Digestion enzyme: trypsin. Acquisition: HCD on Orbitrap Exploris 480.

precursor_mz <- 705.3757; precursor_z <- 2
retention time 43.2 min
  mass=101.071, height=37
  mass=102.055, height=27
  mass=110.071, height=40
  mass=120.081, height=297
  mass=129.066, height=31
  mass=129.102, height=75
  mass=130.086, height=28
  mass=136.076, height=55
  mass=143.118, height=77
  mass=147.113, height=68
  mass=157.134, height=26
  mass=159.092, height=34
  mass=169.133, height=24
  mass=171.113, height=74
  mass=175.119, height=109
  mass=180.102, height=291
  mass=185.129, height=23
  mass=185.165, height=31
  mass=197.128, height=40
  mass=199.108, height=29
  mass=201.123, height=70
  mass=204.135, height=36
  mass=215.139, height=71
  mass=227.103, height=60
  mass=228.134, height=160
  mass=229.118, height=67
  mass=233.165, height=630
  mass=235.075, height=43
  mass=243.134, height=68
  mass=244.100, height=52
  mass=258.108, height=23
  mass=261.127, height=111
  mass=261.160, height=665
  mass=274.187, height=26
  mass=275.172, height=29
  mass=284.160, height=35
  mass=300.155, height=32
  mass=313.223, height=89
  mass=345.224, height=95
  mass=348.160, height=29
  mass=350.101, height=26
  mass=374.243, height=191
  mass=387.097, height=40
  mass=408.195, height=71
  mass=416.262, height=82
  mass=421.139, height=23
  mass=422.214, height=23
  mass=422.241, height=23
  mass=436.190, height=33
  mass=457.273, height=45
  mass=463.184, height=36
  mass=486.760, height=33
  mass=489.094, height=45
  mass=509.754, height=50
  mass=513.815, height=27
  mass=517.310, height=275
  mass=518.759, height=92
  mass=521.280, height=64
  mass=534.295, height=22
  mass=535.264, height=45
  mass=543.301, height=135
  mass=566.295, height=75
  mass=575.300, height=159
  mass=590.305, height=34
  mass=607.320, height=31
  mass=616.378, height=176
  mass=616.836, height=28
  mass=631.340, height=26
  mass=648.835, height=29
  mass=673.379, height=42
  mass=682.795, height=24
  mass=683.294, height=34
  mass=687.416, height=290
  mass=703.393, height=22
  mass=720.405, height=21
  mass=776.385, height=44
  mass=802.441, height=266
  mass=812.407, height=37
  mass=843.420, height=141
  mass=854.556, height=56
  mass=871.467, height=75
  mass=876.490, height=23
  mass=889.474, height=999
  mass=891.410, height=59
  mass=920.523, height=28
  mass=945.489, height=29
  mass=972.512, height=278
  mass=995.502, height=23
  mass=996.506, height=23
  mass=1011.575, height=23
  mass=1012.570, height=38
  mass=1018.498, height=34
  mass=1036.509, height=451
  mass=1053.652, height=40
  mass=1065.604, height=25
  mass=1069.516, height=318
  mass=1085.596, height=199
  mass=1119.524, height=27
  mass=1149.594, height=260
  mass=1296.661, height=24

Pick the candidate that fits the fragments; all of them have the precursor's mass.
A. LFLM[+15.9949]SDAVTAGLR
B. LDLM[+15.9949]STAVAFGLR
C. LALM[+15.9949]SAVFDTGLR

Selected: A, LFLM[+15.9949]SDAVTAGLR. Matched b and y fragment ions: 17 for A, 5 for B and 5 for C.

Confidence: secure
Fragment ions: 101.071 [internal-AG-CO], 120.081 [immonium F], 129.066 [internal-AG], 143.118 [internal-AV-CO], 171.113 [internal-AV], 175.119 [y1], 201.123 [internal-VT], 233.165 [a2], 235.075 [internal-M[+15.9949]S], 261.127 [internal-LM[+15.9949]], 261.160 [b2], 345.224 [y3], 348.160 [internal-LM[+15.9949]S], 350.101 [internal-M[+15.9949]SD], 374.243 [b3], 408.195 [internal-FLM[+15.9949]], 416.262 [y4], 421.139 [internal-M[+15.9949]SDA], 463.184 [internal-LM[+15.9949]SD], 486.760 [y10-CH4SO 2+], 509.754 [y10-H2O 2+], 517.310 [y5], 518.759 [y10 2+], 521.280 [b4], 543.301 [y11-CH4SO 2+], 566.295 [y11-H2O 2+], 575.300 [y11 2+], 590.305 [b5-H2O], 616.378 [y6], 616.836 [y12-CH4SO 2+], 648.835 [y12 2+], 673.379 [precursor-CH4SO 2+], 687.416 [y7], 802.441 [y8], 871.467 [y9-H2O], 889.474 [y9], 972.512 [y10-CH4SO], 1018.498 [y10-H2O], 1036.509 [y10], 1085.596 [y11-CH4SO], 1149.594 [y11], 1296.661 [y12]